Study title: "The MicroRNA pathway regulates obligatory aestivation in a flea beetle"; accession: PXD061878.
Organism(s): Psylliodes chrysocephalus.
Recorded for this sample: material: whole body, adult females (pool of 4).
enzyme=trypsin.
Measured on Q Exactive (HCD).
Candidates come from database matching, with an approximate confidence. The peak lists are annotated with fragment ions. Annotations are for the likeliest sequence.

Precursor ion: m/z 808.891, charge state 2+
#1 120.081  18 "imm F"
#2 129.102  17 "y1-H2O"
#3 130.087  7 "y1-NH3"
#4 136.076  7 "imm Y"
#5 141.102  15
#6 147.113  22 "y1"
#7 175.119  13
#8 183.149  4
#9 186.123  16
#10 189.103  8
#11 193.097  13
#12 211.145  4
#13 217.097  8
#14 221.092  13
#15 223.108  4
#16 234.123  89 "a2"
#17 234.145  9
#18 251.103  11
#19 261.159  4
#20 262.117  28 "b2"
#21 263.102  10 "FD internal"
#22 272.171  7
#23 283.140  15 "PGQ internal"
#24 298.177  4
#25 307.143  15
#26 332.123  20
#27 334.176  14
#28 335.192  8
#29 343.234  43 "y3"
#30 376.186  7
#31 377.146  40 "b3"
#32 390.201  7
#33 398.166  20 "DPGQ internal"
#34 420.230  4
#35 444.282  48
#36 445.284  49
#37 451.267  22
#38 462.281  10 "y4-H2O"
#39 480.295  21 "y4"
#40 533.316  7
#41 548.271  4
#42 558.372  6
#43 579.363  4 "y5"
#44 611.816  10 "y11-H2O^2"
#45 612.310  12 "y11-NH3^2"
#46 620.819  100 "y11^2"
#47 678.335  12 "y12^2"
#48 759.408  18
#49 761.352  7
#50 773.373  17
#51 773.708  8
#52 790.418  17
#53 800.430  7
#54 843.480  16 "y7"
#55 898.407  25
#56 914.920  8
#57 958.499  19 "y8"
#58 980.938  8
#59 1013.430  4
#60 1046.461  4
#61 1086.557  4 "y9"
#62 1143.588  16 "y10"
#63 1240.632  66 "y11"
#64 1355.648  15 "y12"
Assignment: [Carbamidomethyl]-GFDPGQDTYVHPVK
Match confidence: 0.70
Lower-ranked matches: none in contention